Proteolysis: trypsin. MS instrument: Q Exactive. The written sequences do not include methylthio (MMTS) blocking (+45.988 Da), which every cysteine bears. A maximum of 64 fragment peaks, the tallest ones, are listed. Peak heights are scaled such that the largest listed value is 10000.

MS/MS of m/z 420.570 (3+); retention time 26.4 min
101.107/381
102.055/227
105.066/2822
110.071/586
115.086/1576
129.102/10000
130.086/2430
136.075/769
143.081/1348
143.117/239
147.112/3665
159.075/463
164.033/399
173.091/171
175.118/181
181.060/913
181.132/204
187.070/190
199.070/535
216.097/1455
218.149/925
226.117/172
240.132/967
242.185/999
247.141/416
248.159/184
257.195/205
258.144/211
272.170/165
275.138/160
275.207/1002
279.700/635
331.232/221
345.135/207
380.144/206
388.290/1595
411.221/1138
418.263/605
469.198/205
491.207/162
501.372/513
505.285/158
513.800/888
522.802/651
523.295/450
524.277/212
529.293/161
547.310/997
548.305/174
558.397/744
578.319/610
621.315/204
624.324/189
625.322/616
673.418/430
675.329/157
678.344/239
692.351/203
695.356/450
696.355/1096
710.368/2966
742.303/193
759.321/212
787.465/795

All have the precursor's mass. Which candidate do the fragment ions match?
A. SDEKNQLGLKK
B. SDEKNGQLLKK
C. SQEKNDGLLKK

Select C (SQEKNDGLLKK).

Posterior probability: 99%
Labelled peaks:
147.11  y1+
275.21  y2+
388.29  y3+
501.37  y4+
558.40  y5+
279.70  y5++
673.42  y6+
787.47  y7+
522.80  y9++
216.10  b2+
345.14  b3+
759.32  b7+
129.10  y1-H2O+
130.09  y1-NH3+
257.20  y2-H2O+
513.80  y9-H2O++
578.32  y10-NH3++
199.07  b2-NH3+
742.30  b7-NH3+
101.11  imm K
102.06  imm E